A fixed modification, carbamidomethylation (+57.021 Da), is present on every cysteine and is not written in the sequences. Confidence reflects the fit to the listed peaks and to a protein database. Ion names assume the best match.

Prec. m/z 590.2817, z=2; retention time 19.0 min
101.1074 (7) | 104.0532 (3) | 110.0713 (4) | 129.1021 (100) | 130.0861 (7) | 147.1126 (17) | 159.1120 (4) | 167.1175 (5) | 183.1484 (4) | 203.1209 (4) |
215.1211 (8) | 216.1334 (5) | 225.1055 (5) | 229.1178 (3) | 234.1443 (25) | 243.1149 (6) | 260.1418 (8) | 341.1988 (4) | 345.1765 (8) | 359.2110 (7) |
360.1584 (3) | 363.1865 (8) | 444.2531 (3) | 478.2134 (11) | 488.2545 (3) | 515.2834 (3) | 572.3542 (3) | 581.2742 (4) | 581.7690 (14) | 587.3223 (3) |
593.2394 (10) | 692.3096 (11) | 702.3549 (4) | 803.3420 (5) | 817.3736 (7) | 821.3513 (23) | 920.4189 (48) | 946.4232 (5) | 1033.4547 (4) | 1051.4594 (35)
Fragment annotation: 101.1074: a1, 104.0532: imm. M, 129.1021: y1-H2O, 130.0861: y1-NH3, 147.1126: y1, 216.1334: y2-H2O, 229.1178: int VE, 234.1443: y2, 243.1149: b2-NH3, 260.1418: b2, 341.1988: b3-H2O, 345.1765: y3-H2O, 359.2110: b3, 360.1584: int MVE, 363.1865: y3, 478.2134: y4, 488.2545: b4, 581.2742: prec-H2O++, 581.7690: prec-NH3++, 587.3223: b5, 593.2394: y5, 692.3096: y6, 702.3549: b6, 803.3420: y7-H2O, 817.3736: b7, 821.3513: y7, 920.4189: y8, 946.4232: b8, 1033.4547: b9, 1051.4594: y9
Interpretation: KMVEVDDESK 0.99
Precursor error: -0.0 ppm; Explained intensity: 90%; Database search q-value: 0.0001; Protein match: Uncharacterized protein (AXG93_1616s1000, A0A176WR98); Species: Marchantia polymorpha; Measured neutral mass: 1178.549 Da; Stretches of unproven order: none

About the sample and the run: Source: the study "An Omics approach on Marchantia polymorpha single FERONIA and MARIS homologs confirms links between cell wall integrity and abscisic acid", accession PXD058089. The biological source of the sample is Marchantia polymorpha. Sample conditions: run type: fraction series; material: thallus with rhizoids; pooled conditions: Tak-1, Tak-2, Mpfer-1, Mpmri-1; extract: strong cation exchange fractionation; fraction: SCX fraction 6. Proteolysis was carried out with trypsin. Spectra were recorded on Q Exactive Plus using HCD fragmentation.